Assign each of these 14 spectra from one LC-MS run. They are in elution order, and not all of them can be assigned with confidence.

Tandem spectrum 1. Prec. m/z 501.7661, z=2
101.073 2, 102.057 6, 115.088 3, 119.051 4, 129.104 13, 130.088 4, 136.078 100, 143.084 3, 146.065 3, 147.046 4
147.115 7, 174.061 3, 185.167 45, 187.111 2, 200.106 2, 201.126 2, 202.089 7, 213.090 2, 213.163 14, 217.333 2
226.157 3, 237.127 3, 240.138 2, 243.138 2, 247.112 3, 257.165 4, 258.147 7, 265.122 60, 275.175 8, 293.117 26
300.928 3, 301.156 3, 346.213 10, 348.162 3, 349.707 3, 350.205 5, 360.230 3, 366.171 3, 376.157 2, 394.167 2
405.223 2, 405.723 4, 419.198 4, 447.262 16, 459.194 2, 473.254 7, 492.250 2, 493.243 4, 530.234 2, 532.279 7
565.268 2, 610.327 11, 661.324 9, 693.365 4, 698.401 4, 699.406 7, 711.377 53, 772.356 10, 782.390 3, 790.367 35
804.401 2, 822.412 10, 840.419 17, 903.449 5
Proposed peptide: VIEEGDNVK (prob. 99%)
Interpreted peaks: 147.115 -> y1+ +K, 360.230 -> y3+ +NV, 532.279 -> y5+ +GD, 661.324 -> y6+ +E, 790.367 -> y7+ +E, 903.449 -> y8+ +I, 213.163 -> b2+ +VI, 129.104 -> y1-H2O+, 130.088 -> y1-NH3+, 772.356 -> y7-H2O+, 185.167 -> a2+, 102.057 -> imm E

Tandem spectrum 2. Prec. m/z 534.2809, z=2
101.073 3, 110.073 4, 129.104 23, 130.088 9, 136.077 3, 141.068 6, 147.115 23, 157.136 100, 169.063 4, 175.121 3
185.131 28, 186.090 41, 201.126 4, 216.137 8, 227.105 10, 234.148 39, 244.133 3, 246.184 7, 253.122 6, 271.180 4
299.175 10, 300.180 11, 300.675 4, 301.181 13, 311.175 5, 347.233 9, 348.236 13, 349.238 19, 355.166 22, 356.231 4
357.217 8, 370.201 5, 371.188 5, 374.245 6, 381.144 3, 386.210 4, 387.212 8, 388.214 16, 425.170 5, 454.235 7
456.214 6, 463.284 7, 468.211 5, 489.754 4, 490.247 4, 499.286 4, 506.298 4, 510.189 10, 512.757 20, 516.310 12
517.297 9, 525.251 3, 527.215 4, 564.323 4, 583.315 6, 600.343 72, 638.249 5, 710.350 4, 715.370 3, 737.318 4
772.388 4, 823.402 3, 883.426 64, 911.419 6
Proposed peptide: ALE[Dehydrated]GDPEQVK (prob. 90%)
Interpreted peaks: 147.115 -> y1+ +K, 246.184 -> y2+ +V, 374.245 -> y3+ +Q, 600.343 -> y5+ +PE, 300.675 -> y5++, 715.370 -> y6+ +D, 772.388 -> y7+ +G, 883.426 -> y8+ +E[Dehydrated], 185.131 -> b2+ +AL, 468.211 -> b5+ +E[Dehydrated]GD, 129.104 -> y1-H2O+, 130.088 -> y1-NH3+, 356.231 -> y3-H2O+, 357.217 -> y3-NH3+, 583.315 -> y5-NH3+, 489.754 -> y9-H2O++, 490.247 -> y9-NH3++, 157.136 -> a2+, 141.068 -> E[Dehydrated]G-CO internal, 169.063 -> E[Dehydrated]G internal, 227.105 -> PE internal, 355.166 -> PEQ internal, 381.144 -> E[Dehydrated]GDP internal, 454.235 -> PEQV internal, 101.073 -> imm Q

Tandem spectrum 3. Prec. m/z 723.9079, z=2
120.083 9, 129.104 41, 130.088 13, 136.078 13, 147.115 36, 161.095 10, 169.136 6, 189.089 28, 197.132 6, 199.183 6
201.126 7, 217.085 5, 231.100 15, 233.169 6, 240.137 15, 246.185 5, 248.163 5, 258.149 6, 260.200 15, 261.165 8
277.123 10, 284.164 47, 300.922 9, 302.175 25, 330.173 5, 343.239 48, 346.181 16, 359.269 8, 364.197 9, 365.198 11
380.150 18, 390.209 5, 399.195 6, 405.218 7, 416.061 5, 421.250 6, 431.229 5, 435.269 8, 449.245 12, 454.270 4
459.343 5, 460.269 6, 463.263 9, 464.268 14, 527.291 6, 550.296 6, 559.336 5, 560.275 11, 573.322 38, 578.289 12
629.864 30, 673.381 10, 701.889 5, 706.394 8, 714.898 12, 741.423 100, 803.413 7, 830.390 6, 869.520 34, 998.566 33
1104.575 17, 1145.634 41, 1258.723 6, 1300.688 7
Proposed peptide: TSIFEKPATEPVK (prob. 99%)
Interpreted peaks: 147.115 -> y1+ +K, 246.185 -> y2+ +V, 343.239 -> y3+ +P, 741.423 -> y7+, 869.520 -> y8+ +K, 435.269 -> y8++, 998.566 -> y9+ +E, 1145.634 -> y10+ +F, 1258.723 -> y11+ +I, 629.864 -> y11++, 673.381 -> y12++ +S, 189.089 -> b2+ +TS, 302.175 -> b3+ +I, 449.245 -> b4+ +F, 578.289 -> b5+ +E, 1104.575 -> b10+, 1300.688 -> b12+ +PV, 129.104 -> y1-H2O+, 130.088 -> y1-NH3+, 454.270 -> y4-H2O+, 284.164 -> b3-H2O+, 560.275 -> b5-H2O+, 161.095 -> a2+, 421.250 -> a4+, 550.296 -> a5+, 714.898 -> parent-H2O++, 169.136 -> PV-CO internal, 197.132 -> PV internal, 201.126 -> SI internal, 231.100 -> TE internal, 233.169 -> IF-CO internal, 240.137 -> EK-H2O internal, 258.149 -> EK internal, 261.165 -> IF internal, 277.123 -> FE internal, 390.209 -> IFE internal, 399.195 -> PATE internal, 405.218 -> FEK internal, 120.083 -> imm F

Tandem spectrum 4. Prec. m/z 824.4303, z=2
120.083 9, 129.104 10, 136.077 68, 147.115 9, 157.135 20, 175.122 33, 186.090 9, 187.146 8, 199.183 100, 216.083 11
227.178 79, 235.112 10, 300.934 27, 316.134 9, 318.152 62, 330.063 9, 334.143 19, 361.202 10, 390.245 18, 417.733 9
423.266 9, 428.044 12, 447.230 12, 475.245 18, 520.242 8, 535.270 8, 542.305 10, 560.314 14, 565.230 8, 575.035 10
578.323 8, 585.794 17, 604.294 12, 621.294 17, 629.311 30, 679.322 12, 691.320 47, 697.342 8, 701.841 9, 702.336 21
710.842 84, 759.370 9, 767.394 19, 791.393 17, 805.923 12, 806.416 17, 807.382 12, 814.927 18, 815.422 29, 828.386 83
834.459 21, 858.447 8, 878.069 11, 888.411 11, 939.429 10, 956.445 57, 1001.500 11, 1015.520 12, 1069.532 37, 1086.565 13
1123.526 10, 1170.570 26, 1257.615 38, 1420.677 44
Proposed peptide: LIYSTLQHSENWR isolated at M+1 (prob. 99%)
Interpreted peaks: 175.122 -> y1+ +R, 361.202 -> y2+ +W, 475.245 -> y3+ +N, 604.294 -> y4+ +E, 691.320 -> y5+ +S, 828.386 -> y6+ +H, 956.445 -> y7+ +Q, 1069.532 -> y8+ +L, 535.270 -> y8++, 1170.570 -> y9+ +T, 585.794 -> y9++, 1257.615 -> y10+ +S, 629.311 -> y10++, 1420.677 -> y11+ +Y, 710.842 -> y11++, 767.394 -> y12++ +I, 227.178 -> b2+ +LI, 390.245 -> b3+ +Y, 578.323 -> b5+ +ST, 939.429 -> y7-NH3+, 701.841 -> y11-H2O++, 702.336 -> y11-NH3++, 560.314 -> b5-H2O+, 199.183 -> a2+, 814.927 -> parent-H2O++, 815.422 -> parent-NH3++, 136.077 -> imm Y

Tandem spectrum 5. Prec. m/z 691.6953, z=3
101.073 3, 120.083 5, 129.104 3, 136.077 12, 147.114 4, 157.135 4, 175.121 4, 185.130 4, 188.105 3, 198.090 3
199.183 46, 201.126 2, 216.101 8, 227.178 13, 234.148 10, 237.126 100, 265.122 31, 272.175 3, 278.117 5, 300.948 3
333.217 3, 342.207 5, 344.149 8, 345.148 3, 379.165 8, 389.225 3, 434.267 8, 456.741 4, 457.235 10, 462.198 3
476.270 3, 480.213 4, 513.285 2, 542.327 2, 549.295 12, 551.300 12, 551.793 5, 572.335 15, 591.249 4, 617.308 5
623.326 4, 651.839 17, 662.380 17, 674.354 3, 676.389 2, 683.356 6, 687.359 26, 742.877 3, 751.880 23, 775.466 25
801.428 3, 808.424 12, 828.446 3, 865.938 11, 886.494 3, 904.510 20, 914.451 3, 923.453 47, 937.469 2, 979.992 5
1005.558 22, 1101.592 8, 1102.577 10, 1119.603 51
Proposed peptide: LIDDLEAGGYIGPADGSRPR isolated at M+1 (prob. 99%)
Interpreted peaks: 175.121 -> y1+ +R, 272.175 -> y2+ +P, 572.335 -> y5+ +GSR, 687.359 -> y6+ +D, 456.741 -> y9++ +GPA, 513.285 -> y10++ +I, 623.326 -> y12++ +GY, 651.839 -> y13++ +G, 751.880 -> y15++ +EA, 808.424 -> y16++ +L, 865.938 -> y17++ +D, 923.453 -> y18++ +D, 979.992 -> y19++ +I, 227.178 -> b2+ +LI, 342.207 -> b3+ +D, 457.235 -> b4+ +D, 742.877 -> y15-H2O++, 914.451 -> y18-H2O++, 199.183 -> a2+, 278.117 -> GGY internal, 344.149 -> IDD internal, 136.077 -> imm Y

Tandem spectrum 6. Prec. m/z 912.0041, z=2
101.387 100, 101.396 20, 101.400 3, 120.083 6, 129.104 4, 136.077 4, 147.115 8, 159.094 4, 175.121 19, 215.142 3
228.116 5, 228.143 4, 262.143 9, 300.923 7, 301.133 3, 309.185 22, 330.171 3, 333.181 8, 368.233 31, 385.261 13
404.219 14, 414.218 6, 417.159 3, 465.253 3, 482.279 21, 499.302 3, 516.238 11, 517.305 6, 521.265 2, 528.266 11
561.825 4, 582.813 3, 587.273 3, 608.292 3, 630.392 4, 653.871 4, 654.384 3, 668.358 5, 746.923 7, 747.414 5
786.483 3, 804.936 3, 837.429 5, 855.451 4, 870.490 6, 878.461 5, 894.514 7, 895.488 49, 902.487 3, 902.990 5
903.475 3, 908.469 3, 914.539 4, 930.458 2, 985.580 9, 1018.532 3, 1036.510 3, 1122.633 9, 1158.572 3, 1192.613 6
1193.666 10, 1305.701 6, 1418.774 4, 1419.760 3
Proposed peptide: LTDADIAHAQGVIIAADK isolated at M+1 (prob. 99%)
Interpreted peaks: 147.115 -> y1+ +K, 262.143 -> y2+ +D, 333.181 -> y3+ +A, 404.219 -> y4+ +A, 517.305 -> y5+ +I, 630.392 -> y6+ +I, 786.483 -> y8+ +GV, 914.539 -> y9+ +Q, 985.580 -> y10+ +A, 1122.633 -> y11+ +H, 561.825 -> y11++, 746.923 -> y15++, 215.142 -> b2+ +LT, 330.171 -> b3+ +D, 516.238 -> b5+ +AD, 837.429 -> b8+ +IAH, 1036.510 -> b10+ +AQ, 1192.613 -> b12+ +GV, 1305.701 -> b13+ +I, 1418.774 -> b14+ +I, 129.104 -> y1-H2O+, 902.487 -> parent-H2O++, 902.990 -> parent-NH3++

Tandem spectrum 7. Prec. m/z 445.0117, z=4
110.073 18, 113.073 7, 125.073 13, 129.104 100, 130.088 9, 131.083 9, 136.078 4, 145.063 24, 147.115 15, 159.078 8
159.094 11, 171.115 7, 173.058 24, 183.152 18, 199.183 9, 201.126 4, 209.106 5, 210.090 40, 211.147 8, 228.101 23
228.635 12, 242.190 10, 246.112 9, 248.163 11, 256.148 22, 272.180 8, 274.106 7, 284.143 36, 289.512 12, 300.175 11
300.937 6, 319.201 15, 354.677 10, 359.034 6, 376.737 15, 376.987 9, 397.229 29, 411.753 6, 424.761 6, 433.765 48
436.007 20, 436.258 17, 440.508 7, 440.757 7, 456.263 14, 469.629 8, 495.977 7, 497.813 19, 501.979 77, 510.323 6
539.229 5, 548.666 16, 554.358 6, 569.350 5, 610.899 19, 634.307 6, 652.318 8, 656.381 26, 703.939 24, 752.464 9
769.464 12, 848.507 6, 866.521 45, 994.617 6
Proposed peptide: N[Deamidated]GTPWLIKPLSIHATK (prob. 90%)
Interpreted peaks: 147.115 -> y1+ +K, 248.163 -> y2+ +T, 319.201 -> y3+ +A, 456.263 -> y4+ +H, 228.635 -> y4++, 569.350 -> y5+ +I, 656.381 -> y6+ +S, 769.464 -> y7+ +L, 866.521 -> y8+ +P, 433.765 -> y8++, 289.512 -> y8+++, 994.617 -> y9+ +K, 497.813 -> y9++, 554.358 -> y10++ +I, 610.899 -> y11++ +L, 703.939 -> y12++ +W, 469.629 -> y12+++, 752.464 -> y13++ +P, 501.979 -> y13+++, 376.737 -> y13++++, 173.058 -> b2+ +N[Deamidated]G, 274.106 -> b3+ +T, 129.104 -> y1-H2O+, 130.088 -> y1-NH3+, 848.507 -> y8-H2O+, 424.761 -> y8-H2O++, 539.229 -> b5-H2O+, 652.318 -> b6-H2O+, 145.063 -> a2+, 246.112 -> a3+, 440.508 -> parent-H2O++++, 440.757 -> parent-NH3++++, 131.083 -> GT-CO internal, 159.078 -> GT internal, 183.152 -> PL-CO internal, 201.126 -> LS internal, 209.106 -> HA internal, 211.147 -> PL internal, 242.190 -> IK internal, 256.148 -> PW-CO internal, 272.180 -> WL-CO internal, 284.143 -> PW internal, 300.175 -> WL internal, 397.229 -> PWL internal, 110.073 -> imm H, 159.094 -> imm W, 376.987 -> y13++++ 13C

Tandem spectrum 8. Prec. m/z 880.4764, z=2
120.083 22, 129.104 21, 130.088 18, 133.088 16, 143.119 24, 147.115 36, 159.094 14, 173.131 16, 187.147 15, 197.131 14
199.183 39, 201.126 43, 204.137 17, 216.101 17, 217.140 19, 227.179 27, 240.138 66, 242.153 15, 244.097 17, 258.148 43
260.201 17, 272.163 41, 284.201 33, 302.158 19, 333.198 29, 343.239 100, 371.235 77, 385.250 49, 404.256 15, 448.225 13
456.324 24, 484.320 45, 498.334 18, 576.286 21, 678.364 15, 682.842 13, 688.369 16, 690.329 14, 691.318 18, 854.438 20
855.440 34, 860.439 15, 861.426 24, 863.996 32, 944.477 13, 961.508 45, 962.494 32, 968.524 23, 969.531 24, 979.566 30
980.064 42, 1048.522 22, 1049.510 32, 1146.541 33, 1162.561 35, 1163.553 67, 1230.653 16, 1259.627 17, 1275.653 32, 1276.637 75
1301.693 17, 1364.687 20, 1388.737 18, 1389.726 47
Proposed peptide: VTGIILNSTGLN[Deamidated]QDWK (prob. 65%) or VTGIILN[Deamidated]STGLNQDWK (prob. 25%)
Positional isomers that this scan does not fully resolve.
Interpreted peaks for the leading candidate: 147.115 -> y1+ +K, 333.198 -> y2+ +W, 448.225 -> y3+ +D, 576.286 -> y4+ +Q, 691.318 -> y5+ +N[Deamidated], 861.426 -> y7+ +GL, 1049.510 -> y9+ +ST, 1163.553 -> y10+ +N, 1276.637 -> y11+ +L, 1389.726 -> y12+ +I, 201.126 -> b2+ +VT, 258.148 -> b3+ +G, 371.235 -> b4+ +I, 484.320 -> b5+ +I, 129.104 -> y1-H2O+, 130.088 -> y1-NH3+, 1259.627 -> y11-NH3+, 240.138 -> b3-H2O+, 173.131 -> a2+, 343.239 -> a4+, 456.324 -> a5+, 272.163 -> TGI internal, 284.201 -> GII internal, 385.250 -> TGII internal, 159.094 -> imm W

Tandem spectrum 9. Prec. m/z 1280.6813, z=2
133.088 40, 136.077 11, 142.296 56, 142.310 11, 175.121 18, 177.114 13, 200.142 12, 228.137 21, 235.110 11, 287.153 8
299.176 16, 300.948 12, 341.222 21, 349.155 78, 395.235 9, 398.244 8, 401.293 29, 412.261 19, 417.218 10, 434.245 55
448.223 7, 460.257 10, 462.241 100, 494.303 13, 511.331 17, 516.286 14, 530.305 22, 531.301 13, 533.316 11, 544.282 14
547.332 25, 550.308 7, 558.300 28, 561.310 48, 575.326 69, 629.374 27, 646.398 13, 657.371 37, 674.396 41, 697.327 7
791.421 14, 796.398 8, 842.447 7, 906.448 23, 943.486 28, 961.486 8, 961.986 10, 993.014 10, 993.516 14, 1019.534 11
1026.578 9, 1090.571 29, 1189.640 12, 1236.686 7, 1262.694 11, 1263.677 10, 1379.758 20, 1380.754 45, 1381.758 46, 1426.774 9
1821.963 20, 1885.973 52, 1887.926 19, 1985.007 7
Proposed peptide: YANIIVPEGGENLVAIDM[Oxidation]LANQAK isolated at M+1 (prob. 90%)
Interpreted peaks: 460.257 -> y4+, 531.301 -> y5+ +A, 791.421 -> y7+ +M[Oxidation]L, 906.448 -> y8+ +D, 1019.534 -> y9+ +I, 1090.571 -> y10+ +A, 1189.640 -> y11+ +V, 1885.973 -> y18+, 943.486 -> y18++, 993.014 -> y19++ +V, 235.110 -> b2+ +YA, 349.155 -> b3+ +N, 462.241 -> b4+ +I, 575.326 -> b5+ +I, 674.396 -> b6+ +V, 200.142 -> y2-H2O+, 842.447 -> y8-CH4SO+, 1821.963 -> y18-CH4SO+, 558.300 -> b5-NH3+, 657.371 -> b6-NH3+, 434.245 -> a4+, 547.332 -> a5+, 646.398 -> a6+, 299.176 -> ANI internal, 341.222 -> NII internal, 398.244 -> NLVA internal, 412.261 -> ANII internal, 136.077 -> imm Y, 993.516 -> y19++ 13C

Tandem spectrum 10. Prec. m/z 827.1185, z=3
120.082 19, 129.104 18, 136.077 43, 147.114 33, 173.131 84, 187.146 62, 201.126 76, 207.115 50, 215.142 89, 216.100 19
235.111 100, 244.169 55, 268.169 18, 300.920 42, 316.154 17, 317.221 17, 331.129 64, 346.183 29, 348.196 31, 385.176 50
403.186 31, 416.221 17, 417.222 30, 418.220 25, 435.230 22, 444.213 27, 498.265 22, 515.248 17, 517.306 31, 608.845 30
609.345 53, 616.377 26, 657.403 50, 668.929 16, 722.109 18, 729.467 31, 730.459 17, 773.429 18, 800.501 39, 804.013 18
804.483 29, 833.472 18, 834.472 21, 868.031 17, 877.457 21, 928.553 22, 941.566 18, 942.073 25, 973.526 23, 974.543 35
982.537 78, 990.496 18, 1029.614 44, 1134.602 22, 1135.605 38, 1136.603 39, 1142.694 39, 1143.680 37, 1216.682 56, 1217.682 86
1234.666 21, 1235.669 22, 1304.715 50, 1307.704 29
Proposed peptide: SLDSIPIWHNNLN[Deamidated]GIFPSINVK (prob. 50%) or SLDSIPIWHNN[Deamidated]LNGIFPSINVK (prob. 15%) or SLDSIPIWHN[Deamidated]NLNGIFPSINVK (prob. 15%)
Positional isomers that this scan does not fully resolve.
Interpreted peaks for the leading candidate: 147.114 -> y1+ +K, 657.403 -> y6+, 877.457 -> y15++, 982.537 -> y17++ +PI, 201.126 -> b2+ +SL, 316.154 -> b3+ +D, 403.186 -> b4+ +S, 129.104 -> y1-H2O+, 973.526 -> y17-H2O++, 385.176 -> b4-H2O+, 498.265 -> b5-H2O+, 173.131 -> a2+, 120.082 -> imm F

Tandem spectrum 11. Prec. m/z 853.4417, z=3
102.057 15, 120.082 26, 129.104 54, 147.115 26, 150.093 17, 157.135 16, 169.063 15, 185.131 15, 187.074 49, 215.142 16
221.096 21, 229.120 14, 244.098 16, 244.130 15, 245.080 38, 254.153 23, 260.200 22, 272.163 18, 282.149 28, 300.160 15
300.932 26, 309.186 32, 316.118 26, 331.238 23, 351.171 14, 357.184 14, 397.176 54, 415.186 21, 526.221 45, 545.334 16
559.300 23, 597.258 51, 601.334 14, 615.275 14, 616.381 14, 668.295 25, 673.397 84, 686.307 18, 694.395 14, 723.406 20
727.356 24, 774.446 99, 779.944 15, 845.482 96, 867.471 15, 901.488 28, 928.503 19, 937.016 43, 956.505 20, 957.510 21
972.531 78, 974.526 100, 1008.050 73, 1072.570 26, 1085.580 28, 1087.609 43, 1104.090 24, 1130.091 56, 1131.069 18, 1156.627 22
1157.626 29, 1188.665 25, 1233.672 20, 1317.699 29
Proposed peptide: EGLDEAAANELKETLEATGAS[Formyl]VALK (prob. 85%)
Interpreted peaks: 147.115 -> y1+ +K, 260.200 -> y2+ +L, 331.238 -> y3+ +A, 545.334 -> y5+ +S[Formyl]V, 616.381 -> y6+ +A, 673.397 -> y7+ +G, 774.446 -> y8+ +T, 845.482 -> y9+ +A, 974.526 -> y10+ +E, 1087.609 -> y11+ +L, 1188.665 -> y12+ +T, 1317.699 -> y13+ +E, 723.406 -> y14++ +K, 779.944 -> y15++ +L, 901.488 -> y17++ +NE, 937.016 -> y18++ +A, 972.531 -> y19++ +A, 1008.050 -> y20++ +A, 1072.570 -> y21++ +E, 1130.091 -> y22++ +D, 187.074 -> b2+ +EG, 300.160 -> b3+ +L, 415.186 -> b4+ +D, 615.275 -> b6+ +EA, 686.307 -> b7+ +A, 129.104 -> y1-H2O+, 956.505 -> y10-H2O+, 957.510 -> y10-NH3+, 928.503 -> y18-NH3++, 169.063 -> b2-H2O+, 282.149 -> b3-H2O+, 397.176 -> b4-H2O+, 526.221 -> b5-H2O+, 597.258 -> b6-H2O+, 668.295 -> b7-H2O+, 727.356 -> b14-H2O++, 102.057 -> a1+, 272.163 -> a3+, 157.135 -> AL-CO internal, 185.131 -> AL internal, 215.142 -> TL internal, 229.120 -> LD internal, 244.098 -> NE internal, 245.080 -> DE internal, 316.118 -> DEA internal, 357.184 -> NEL internal

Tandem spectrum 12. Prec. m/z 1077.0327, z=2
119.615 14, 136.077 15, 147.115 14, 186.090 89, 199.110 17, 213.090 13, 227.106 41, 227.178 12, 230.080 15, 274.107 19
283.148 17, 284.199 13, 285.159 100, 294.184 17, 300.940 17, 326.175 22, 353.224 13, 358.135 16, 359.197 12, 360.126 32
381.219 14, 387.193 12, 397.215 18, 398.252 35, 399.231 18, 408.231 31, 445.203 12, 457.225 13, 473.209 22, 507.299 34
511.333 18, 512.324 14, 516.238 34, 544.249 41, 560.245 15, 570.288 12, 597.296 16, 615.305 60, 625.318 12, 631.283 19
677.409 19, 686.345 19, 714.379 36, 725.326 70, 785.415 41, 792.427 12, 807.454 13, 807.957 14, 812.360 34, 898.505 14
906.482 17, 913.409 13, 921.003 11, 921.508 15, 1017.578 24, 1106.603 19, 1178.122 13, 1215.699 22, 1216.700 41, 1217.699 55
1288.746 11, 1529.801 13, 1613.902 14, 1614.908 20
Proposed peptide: ASDIEVVAINDLTSPDM[Oxidation]LAY (prob. 98%)
Interpreted peaks: 725.326 -> y6+, 812.360 -> y7+ +S, 913.409 -> y8+ +T, 274.107 -> b3+ +ASD, 387.193 -> b4+ +I, 516.238 -> b5+ +E, 615.305 -> b6+ +V, 714.379 -> b7+ +V, 785.415 -> b8+ +A, 898.505 -> b9+ +I, 597.296 -> b6-H2O+, 359.197 -> a4+, 284.199 -> VAI internal, 360.126 -> PDM[Oxidation] internal, 399.231 -> EVVA internal, 473.209 -> PDM[Oxidation]L internal, 544.249 -> PDM[Oxidation]LA internal, 136.077 -> imm Y

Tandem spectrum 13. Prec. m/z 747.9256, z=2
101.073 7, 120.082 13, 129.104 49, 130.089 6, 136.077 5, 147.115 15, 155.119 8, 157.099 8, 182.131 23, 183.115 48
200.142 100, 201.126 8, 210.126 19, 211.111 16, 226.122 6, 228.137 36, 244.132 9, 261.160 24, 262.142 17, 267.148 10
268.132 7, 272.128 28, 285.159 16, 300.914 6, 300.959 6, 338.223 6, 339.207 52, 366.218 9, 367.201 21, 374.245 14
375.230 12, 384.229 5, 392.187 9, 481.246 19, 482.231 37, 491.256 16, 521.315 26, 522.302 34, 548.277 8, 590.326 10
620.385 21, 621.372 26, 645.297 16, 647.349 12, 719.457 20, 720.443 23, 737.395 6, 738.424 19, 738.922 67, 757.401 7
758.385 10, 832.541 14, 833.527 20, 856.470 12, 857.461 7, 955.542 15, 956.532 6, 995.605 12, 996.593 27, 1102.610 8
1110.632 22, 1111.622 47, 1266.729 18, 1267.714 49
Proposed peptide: QVGVDYLVVFLN[Deamidated]K (prob. 90%)
Interpreted peaks: 147.115 -> y1+ +K, 262.142 -> y2+ +N[Deamidated], 375.230 -> y3+ +L, 522.302 -> y4+ +F, 621.372 -> y5+ +V, 720.443 -> y6+ +V, 833.527 -> y7+ +L, 996.593 -> y8+ +Y, 1111.622 -> y9+ +D, 1267.714 -> y11+ +GV, 228.137 -> b2+ +QV, 285.159 -> b3+ +G, 384.229 -> b4+ +V, 129.104 -> y1-H2O+, 130.089 -> y1-NH3+, 244.132 -> y2-H2O+, 210.126 -> b2-H2O+, 211.111 -> b2-NH3+, 267.148 -> b3-H2O+, 268.132 -> b3-NH3+, 366.218 -> b4-H2O+, 367.201 -> b4-NH3+, 481.246 -> b5-H2O+, 482.231 -> b5-NH3+, 645.297 -> b6-NH3+, 757.401 -> b7-H2O+, 758.385 -> b7-NH3+, 856.470 -> b8-H2O+, 857.461 -> b8-NH3+, 955.542 -> b9-H2O+, 956.532 -> b9-NH3+, 1102.610 -> b10-H2O+, 101.073 -> a1+, 200.142 -> a2+, 738.922 -> parent-H2O++, 157.099 -> VG internal, 272.128 -> GVD internal, 392.187 -> DYL internal, 491.256 -> VDYL internal, 120.082 -> imm F, 136.077 -> imm Y

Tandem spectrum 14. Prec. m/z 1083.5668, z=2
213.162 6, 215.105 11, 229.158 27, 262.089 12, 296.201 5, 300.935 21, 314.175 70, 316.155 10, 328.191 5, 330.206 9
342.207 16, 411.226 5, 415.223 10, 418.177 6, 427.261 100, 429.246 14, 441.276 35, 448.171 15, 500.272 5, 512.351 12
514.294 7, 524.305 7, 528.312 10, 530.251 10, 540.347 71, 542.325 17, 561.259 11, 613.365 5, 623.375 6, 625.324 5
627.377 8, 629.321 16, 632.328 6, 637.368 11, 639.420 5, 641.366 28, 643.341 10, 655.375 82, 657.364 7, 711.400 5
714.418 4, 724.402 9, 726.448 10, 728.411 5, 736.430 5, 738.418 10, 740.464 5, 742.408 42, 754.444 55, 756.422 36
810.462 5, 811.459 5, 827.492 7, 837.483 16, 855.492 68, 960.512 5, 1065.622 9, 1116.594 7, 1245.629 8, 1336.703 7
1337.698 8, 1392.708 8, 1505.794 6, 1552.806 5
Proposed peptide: NM[Oxidation]WLVLFEGVTNINEIEK isolated at M+1 (prob. 65%) or NMW[Oxidation]LVLFEGVTNINEIEK isolated at M+1 (prob. 10%)
Positional isomers that this scan does not fully resolve.
Interpreted peaks for the leading candidate: 632.328 -> y5+, 960.512 -> y8+ +TNI, 1116.594 -> y10+ +GV, 1245.629 -> y11+ +E, 1392.708 -> y12+ +F, 1505.794 -> y13+ +L, 262.089 -> b2+ +NM[Oxidation], 448.171 -> b3+ +W, 561.259 -> b4+ +L, 500.272 -> y4-H2O+

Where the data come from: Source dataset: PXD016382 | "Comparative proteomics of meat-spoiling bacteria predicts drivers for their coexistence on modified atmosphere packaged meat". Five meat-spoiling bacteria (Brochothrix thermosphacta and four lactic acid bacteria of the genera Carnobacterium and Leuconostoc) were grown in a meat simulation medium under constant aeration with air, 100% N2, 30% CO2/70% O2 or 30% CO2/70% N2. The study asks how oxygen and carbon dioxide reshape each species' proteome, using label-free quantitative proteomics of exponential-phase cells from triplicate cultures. Conditions of this sample: material: bacterial cells; medium: meat simulation medium; time: exponential growth phase. Digestion protease: trypsin. Acquisition: HCD on Q Exactive HF-X.